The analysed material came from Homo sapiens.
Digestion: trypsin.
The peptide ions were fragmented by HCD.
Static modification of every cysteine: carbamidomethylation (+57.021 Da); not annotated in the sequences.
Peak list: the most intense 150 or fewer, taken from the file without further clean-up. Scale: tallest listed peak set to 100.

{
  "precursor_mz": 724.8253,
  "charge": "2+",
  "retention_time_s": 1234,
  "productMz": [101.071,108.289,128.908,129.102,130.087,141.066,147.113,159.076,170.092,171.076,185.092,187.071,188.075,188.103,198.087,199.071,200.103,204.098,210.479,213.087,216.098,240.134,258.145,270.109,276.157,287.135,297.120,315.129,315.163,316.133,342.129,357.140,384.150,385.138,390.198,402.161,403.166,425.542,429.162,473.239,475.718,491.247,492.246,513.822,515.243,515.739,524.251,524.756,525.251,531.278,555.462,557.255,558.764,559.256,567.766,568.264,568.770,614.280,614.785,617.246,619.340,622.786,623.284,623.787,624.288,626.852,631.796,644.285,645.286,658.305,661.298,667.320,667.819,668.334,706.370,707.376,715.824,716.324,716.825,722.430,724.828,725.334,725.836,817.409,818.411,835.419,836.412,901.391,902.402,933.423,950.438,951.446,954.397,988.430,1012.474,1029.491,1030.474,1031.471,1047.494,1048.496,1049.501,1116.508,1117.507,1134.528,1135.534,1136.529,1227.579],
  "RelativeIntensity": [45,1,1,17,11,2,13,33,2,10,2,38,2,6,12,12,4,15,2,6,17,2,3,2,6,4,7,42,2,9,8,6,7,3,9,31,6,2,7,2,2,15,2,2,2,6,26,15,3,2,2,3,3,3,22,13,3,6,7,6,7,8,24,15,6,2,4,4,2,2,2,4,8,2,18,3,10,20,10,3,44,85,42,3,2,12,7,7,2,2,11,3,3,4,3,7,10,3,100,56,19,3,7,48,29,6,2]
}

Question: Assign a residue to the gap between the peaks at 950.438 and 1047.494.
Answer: The gap comes to 97.056. The residue that fits is proline (P), residue mass 97.053.

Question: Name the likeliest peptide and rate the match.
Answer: DAQSPDESKTNEK
Confidence: very strong, 99%

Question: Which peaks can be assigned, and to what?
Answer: 101.071 [immonium Q] | 129.102 [y1-H2O] | 130.087 [y1-NH3] | 147.113 [y1] | 159.076 [a2] | 185.092 [internal SP] | 187.071 [b2] | 188.075 [b2 13C] | 188.103 [internal QS-CO] | 198.087 [internal QS-H2O] | 200.103 [internal AQ] | 213.087 [internal PD] | 216.098 [internal QS] | 258.145 [y2-H2O] | 276.157 [y2] | 287.135 [a3] | 297.120 [b3-H2O] | 315.129 [b3] | 316.133 [b3 13C] | 342.129 [internal PDE] | 384.150 [b4-H2O] | 385.138 [b4-NH3] | 390.198 [y3] | 402.161 [b4] | 403.166 [b4 13C] | 429.162 [internal SPDE] | 473.239 [y4-H2O] | 491.247 [y4] | 492.246 [y4 13C] | 515.243 [y9-H2O^2] | 515.739 [y9-NH3^2] | 524.251 [y9^2] | 524.756 [y9^2 13C] | 557.255 [internal PDESK] | 558.764 [y10-H2O^2] | 559.256 [y10-NH3^2] | 567.766 [y10^2] | 568.264 [y10^2 13C] | 568.770 [y10^2 13C2] | 619.340 [y5] | 622.786 [y11-H2O^2] | 623.284 [y11-NH3^2] | 623.787 [y11-NH3^2 13C] | 624.288 [y11-NH3^2 13C2] | 631.796 [y11^2] | 658.305 [y12-H2O^2] | 667.320 [y12^2] | 706.370 [y6] | 707.376 [y6 13C] | 715.824 [parent-H2O^2] | 724.828 [parent^2] | 817.409 [y7-H2O] | 818.411 [y7-H2O 13C] | 835.419 [y7] | 933.423 [y8-NH3] | 950.438 [y8] | 951.446 [y8 13C] | 1029.491 [y9-H2O] | 1030.474 [y9-NH3] | 1031.471 [y9-NH3 13C] | 1047.494 [y9] | 1048.496 [y9 13C] | 1049.501 [y9 13C2] | 1116.508 [y10-H2O] | 1117.507 [y10-NH3] | 1134.528 [y10] | 1135.534 [y10 13C] | 1136.529 [y10 13C2]